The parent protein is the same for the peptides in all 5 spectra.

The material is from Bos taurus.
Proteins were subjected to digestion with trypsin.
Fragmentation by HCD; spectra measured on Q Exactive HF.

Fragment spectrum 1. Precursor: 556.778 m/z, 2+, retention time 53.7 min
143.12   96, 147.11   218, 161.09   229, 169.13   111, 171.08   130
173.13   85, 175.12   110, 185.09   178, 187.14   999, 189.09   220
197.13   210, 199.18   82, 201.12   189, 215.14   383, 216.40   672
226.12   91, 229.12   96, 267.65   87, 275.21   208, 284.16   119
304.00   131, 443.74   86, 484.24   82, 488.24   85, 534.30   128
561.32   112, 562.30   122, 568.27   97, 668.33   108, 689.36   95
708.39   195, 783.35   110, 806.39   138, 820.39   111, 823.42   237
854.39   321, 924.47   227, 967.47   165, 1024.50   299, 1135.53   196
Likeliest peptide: TSTDFSDVIK
ID confidence: 99%
Peak labels: 823.42 [y7] | 161.09 [a2] | 924.47 [y8] | 189.09 [b2] | 147.11 [y1] | 708.39 [y6] | 806.39 [y7-NH3] | 171.08 [b2-H2O] | 561.32 [y5]

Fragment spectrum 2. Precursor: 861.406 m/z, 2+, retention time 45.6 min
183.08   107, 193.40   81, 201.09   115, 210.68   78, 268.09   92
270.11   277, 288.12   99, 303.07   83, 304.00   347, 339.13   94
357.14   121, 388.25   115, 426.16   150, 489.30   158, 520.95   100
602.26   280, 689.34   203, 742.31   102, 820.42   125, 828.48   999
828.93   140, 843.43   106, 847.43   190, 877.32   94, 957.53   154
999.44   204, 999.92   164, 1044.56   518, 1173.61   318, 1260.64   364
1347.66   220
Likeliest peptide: EASSSSESEPELTQLK
ID confidence: 99%
Peak labels: 828.48 [y7] | 1044.56 [y9] | 1260.64 [y11] | 1173.61 [y10] | 270.11 [b3-H2O] | 1347.66 [y12] | 489.30 [y4] | 957.53 [y8] | 357.14 [b4-H2O] | 201.09 [b2] | 388.25 [y3] | 183.08 [b2-H2O] | 288.12 [b3]

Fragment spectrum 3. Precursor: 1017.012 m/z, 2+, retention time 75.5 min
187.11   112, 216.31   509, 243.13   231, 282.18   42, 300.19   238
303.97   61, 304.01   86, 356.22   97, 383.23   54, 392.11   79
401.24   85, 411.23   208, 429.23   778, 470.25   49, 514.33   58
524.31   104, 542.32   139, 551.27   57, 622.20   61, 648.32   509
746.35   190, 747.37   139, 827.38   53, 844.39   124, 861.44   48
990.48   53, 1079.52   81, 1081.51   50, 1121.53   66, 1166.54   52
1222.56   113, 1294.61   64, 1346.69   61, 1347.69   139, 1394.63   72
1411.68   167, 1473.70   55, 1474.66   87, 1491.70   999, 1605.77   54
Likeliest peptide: SVIEIPTATMENVPSTESK
ID confidence: 99%
Peak labels: 1491.70 [y14] | 429.23 [b4] | 648.32 [y6] | 300.19 [b3] | 243.13 [int IE] | 411.23 [b4-H2O] | 746.35 [y14^2+] | 542.32 [b5] | 1222.56 [y11] | 187.11 [b2] | 524.31 [b5-H2O] | 356.22 [int IEI] | 1474.66 [y14-NH3] | 401.24 [a4] | 1394.63 [y13] | 514.33 [a5] | 551.27 [y5] | 1473.70 [y14-H2O] | 383.23 [int IPTA] | 990.48 [y9] | 282.18 [b3-H2O]

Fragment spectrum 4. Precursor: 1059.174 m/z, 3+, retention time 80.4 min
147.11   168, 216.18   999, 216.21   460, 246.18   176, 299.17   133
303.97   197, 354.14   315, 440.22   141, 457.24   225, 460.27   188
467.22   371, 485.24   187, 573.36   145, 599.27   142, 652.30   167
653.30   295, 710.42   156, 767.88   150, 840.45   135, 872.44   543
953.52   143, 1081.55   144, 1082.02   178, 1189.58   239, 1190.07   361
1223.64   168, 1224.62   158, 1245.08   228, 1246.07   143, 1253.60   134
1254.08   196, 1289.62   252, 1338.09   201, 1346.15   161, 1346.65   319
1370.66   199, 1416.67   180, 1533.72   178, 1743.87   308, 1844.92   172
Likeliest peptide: EGANINAQSQNGFTPLYM[+15.9949]AAQENHIDVVK
ID confidence: 99%
Peak labels: 872.44 [y15^2+] | 467.22 [b5-H2O] | 1346.65 [y24^2+ 13C] | 354.14 [b4-H2O] | 1743.87 [y15] | 653.30 [b7-NH3] | 1189.58 [y21^2+] | 1245.08 [y22-NH3^2+] | 457.24 [a5] | 1370.66 [y12] | 460.27 [y4] | 485.24 [b5] | 1082.02 [y19^2+] | 1533.72 [y13] | 246.18 [y2] | 1844.92 [y16] | 1223.64 [y11] | 147.11 [y1] | 652.30 [b7-H2O] | 1346.15 [y24^2+] | 710.42 [y6] | 573.36 [y5] | 1081.55 [y9] | 953.52 [y8] | 599.27 [b6] | 1253.60 [y22^2+] | 299.17 [int ANI]

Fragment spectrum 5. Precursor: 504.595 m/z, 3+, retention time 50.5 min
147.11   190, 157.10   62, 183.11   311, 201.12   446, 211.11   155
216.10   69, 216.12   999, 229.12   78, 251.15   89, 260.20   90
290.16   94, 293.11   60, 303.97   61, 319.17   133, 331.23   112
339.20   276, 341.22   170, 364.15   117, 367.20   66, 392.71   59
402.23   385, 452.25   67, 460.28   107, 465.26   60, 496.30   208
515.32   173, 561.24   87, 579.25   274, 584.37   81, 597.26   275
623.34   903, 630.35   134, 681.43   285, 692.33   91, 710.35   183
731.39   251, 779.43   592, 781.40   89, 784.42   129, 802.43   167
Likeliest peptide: HLGDSSLATDLPSAK
ID confidence: 99%
Peak labels: 201.12 [y2-NH3] | 402.23 [y4] | 597.26 [b6] | 579.25 [b6-H2O] | 731.39 [y7] | 147.11 [y1] | 710.35 [b7] | 515.32 [y5] | 802.43 [y8] | 630.35 [y6] | 784.42 [y8-H2O] | 290.16 [b3-H2O] | 692.33 [b7-H2O] | 251.15 [b2] | 392.71 [y8-H2O^2+]
Likely interfering peptide: EVGVYEALK, charge 2, m/z 504.27; its peaks: 229.12 [b2] | 260.20 [y2] | 331.23 [y3] | 460.28 [y4] | 623.34 [y5] | 779.43 [y7]

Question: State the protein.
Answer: Ankyrin 2 (ANK2, A0AAA9T728).